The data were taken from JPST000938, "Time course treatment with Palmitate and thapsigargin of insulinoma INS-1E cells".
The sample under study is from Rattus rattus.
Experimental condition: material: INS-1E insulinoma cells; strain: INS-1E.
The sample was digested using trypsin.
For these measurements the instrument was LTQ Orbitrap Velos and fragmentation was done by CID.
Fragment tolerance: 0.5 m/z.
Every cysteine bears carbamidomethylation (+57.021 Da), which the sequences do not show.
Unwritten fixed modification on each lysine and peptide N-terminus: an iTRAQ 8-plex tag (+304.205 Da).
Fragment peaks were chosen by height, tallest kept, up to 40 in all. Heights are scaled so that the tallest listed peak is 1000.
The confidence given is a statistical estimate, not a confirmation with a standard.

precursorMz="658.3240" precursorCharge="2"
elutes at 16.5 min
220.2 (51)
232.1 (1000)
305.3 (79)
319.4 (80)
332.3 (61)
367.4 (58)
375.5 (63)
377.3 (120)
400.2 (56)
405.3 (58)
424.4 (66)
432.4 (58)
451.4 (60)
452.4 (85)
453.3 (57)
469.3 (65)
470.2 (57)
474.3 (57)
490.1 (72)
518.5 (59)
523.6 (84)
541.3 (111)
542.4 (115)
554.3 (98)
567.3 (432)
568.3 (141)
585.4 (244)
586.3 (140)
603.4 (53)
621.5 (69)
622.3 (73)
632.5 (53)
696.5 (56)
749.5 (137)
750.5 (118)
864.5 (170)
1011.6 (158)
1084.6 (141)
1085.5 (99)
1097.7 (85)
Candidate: FDETTADGR, fairly high
Mods: only the fixed ones
Chemical formula: C48[13C]7H86N15[15N]O21
Calculated monoisotopic mass: 1314.6359 Da
Precursor mass error: -1.8 ppm
Explained intensity: 52%
Bonds covered: 4 of 8
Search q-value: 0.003
Protein: Fatty acid-binding protein 5 (Fabp5, P55053)
Protein positions: 73-81
Neutral mass: 1314.633 Da
Order not fixed by the main ion series: T4-D7, G8-R9
Interpreted peaks: 232.1 y2, 375.5 y7++, 400.2 y4-H2O, 424.4 a1, 452.4 b1, 567.3 b2, 568.3 b2 13C, 603.4 y6-NH3, 696.5 b3, 749.5 y7, 864.5 y8, 1084.6 b7, 1085.5 b7 13C